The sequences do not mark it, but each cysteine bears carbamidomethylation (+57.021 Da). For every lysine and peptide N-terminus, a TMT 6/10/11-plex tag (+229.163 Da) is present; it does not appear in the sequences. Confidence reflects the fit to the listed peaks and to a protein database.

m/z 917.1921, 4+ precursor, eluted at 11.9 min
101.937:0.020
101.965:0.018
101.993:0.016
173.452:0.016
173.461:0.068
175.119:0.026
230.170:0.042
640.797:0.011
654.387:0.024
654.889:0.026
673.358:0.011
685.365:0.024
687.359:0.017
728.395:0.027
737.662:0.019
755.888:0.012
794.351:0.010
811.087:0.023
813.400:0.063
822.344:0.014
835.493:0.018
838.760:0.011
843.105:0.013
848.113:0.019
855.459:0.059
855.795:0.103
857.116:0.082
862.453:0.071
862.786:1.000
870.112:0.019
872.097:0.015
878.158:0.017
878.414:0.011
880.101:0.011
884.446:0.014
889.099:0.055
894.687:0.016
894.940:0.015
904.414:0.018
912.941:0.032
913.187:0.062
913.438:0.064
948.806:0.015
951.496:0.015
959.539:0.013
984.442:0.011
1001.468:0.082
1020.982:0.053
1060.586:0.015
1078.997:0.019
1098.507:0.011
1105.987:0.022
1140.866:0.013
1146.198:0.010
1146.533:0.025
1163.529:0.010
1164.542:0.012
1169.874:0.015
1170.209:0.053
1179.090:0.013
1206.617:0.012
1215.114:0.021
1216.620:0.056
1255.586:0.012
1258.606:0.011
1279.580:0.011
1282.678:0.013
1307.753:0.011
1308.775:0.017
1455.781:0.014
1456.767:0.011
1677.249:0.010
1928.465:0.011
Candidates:
#1 GSQCCPPKHN(+0.98)HCCQPKPPCCIQAR (confidence 80%)
#2 none of these (confidence 20%)
Neutral mass: 3664.739 Da
Peak labels: y1 = 175.119; tag ion = 230.170; b8 2+ = 687.359; y10 2+ = 728.395; b14 3+ = 737.662; b9 2+ = 755.888; a5 = 794.351; b10 2+ = 813.400; b5 = 822.344; b16 3+ = 889.099; y7 = 904.414; precursor-NH3 4+ = 912.941; precursor-NH3 4+ iso1 = 913.187; precursor-NH3 4+ iso2 = 913.438; y19 3+ = 948.806; y8-NH3 = 984.442; y8 = 1001.468; y14 2+ = 1020.982; b14 2+ = 1105.987; b22 3+ = 1140.866; b23 3+ = 1164.542; y10 = 1455.781

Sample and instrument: Species: Homo sapiens. The sample: material: sperm from semen; clinical group: normal. The protein sample was treated with trypsin for digestion. Run on Orbitrap Fusion, fragmented with HCD.